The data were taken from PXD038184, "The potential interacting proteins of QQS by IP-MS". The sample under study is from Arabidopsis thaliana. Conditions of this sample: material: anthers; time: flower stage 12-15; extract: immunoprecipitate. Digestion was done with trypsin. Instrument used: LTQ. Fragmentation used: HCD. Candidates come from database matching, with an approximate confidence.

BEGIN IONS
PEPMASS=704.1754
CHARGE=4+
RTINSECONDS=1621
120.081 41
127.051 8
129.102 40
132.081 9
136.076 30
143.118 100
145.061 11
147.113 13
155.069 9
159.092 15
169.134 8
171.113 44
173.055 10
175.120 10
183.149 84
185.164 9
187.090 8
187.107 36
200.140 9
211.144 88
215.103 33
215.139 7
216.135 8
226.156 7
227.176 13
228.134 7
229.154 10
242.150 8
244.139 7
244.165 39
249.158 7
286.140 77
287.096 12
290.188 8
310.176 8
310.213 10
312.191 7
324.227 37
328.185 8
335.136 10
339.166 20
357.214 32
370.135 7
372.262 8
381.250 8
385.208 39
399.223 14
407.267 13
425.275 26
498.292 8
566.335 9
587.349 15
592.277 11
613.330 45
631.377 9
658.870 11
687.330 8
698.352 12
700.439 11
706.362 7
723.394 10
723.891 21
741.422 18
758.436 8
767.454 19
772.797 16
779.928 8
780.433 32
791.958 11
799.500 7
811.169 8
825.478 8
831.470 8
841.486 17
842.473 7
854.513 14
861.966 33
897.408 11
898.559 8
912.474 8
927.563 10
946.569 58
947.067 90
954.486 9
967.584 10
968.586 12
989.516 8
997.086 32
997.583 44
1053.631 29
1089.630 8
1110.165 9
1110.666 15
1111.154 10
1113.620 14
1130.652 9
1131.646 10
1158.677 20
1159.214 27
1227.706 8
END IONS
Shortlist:
1) AVDVIPLLTPIVLDKIE[Carbamidomethyl]QVIQSKPK | leaning
2) AVDVIPLLTPIVLD[Carbamidomethyl]KIEQVIQSKPK | doubtful
Neutral mass: 2812.672 Da
Identified fragments (top candidate): 143.118 [a2]; 947.067 [y16++ 13C]; 286.140 [b3]; 946.569 [y16++]; 171.113 [b2]; 997.583 [y17++ 13C]; 129.102 [y1-H2O]; 385.208 [b4]; 244.165 [y2]; 324.227 [internal IPL]; 357.214 [a4]; 997.086 [y17++]; 1053.631 [y18++]; 425.275 [internal PLLT]; 841.486 [y14++]; 772.797 [y20+++]; 587.349 [y5]; 1110.666 [y19++ 13C]; 1113.620 [y9]; 147.113 [y1]; 700.439 [y6]; 791.958 [y13++]; 927.563 [y8]; 310.213 [internal VIP]; 1110.165 [y19++]; 631.377 [y16+++]; 498.292 [b5]; 328.185 [internal DVI]; 372.262 [y3]; 312.191 [internal LTP]; 799.500 [y7]; 226.156 [y2-H2O]